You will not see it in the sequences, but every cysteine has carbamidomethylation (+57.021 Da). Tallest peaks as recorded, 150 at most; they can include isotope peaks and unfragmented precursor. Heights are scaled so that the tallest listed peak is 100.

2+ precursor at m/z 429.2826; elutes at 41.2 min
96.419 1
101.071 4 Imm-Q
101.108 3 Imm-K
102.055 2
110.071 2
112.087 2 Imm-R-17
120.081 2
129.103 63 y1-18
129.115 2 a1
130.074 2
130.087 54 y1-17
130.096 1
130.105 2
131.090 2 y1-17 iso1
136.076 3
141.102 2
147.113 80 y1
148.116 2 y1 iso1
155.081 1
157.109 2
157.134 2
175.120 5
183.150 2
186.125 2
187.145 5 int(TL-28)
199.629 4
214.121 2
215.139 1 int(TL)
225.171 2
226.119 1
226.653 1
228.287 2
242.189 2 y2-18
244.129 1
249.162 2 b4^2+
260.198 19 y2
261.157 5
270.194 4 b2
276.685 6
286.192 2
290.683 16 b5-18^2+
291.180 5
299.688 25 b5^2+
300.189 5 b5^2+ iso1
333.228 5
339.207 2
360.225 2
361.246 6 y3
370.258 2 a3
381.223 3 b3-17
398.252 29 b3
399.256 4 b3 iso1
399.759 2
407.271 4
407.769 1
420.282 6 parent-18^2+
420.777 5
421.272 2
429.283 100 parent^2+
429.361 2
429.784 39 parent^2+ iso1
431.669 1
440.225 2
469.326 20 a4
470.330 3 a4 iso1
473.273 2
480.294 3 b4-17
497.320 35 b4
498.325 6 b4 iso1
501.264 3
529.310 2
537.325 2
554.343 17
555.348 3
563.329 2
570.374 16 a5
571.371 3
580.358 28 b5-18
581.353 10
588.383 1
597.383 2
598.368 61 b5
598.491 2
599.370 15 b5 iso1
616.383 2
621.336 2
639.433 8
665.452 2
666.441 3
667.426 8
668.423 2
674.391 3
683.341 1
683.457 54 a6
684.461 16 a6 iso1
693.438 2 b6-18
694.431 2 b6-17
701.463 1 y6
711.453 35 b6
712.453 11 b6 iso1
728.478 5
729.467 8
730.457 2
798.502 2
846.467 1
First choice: RLQVTLK (99%)
Modifications: none
Matched intensity: 81%
Bond coverage: 6 of 6
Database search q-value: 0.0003
Source protein: Large ribosomal subunit protein uL30 (RpL7, Q5UAT4)
Organism: Bombyx mori
Stretches of unproven order: none

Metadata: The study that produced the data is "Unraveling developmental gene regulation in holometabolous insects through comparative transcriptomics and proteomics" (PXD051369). The biological material was derived from Bombyx mori. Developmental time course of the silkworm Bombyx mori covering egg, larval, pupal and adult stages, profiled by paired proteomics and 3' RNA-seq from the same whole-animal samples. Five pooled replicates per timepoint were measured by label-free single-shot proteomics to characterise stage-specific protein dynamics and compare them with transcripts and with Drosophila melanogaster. Sample conditions: material: whole animal; time: pupa, day 3 post-pupation; stage: pupa. Cleaved with trypsin. Fragmentation was carried out by HCD, with Orbitrap Exploris 480 as the instrument.